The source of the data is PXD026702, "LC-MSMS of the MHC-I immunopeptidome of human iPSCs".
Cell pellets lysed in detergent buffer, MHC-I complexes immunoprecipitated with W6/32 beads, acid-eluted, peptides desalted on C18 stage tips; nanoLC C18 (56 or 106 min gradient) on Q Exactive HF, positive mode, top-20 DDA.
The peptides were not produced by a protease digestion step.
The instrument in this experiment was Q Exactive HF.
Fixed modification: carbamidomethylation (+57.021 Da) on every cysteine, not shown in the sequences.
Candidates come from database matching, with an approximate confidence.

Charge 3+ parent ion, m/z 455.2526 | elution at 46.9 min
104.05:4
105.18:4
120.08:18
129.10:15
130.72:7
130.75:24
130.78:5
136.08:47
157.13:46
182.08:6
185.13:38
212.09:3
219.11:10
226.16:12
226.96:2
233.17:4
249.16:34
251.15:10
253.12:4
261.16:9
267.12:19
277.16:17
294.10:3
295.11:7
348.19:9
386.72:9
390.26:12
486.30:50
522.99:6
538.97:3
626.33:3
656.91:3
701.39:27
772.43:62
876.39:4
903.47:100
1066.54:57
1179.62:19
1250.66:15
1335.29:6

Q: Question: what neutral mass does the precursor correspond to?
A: (m/z − 1.00728) × 3 = 1362.736 Da.

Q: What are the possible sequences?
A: IALYMASQPKNK (confidence 0.99)

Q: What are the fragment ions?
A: 104.05 [imm M]; 129.10 [y1-H2O]; 136.08 [imm Y]; 157.13 [a2]; 185.13 [b2]; 226.16 [internal PK]; 249.16 [internal LY-CO]; 261.16 [y2]; 267.12 [internal YM-CO]; 277.16 [internal LY]; 295.11 [internal YM]; 348.19 [internal ALY]; 386.72 [y7++]; 486.30 [y4]; 701.39 [y6]; 772.43 [y7]; 903.47 [y8]; 1066.54 [y9]; 1179.62 [y10]; 1250.66 [y11]

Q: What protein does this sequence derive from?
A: Cytochrome c oxidase subunit 7A2-like, mitochondrial (COX7A2L, O14548), residues 103 to 114.

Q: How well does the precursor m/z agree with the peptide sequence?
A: The theoretical value, m/z 455.2516, yields a relative error of +2.2 ppm.

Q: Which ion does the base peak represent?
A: Identity of m/z 903.47: y8 - the last 8 residues (MASQPKNK), charge 1+.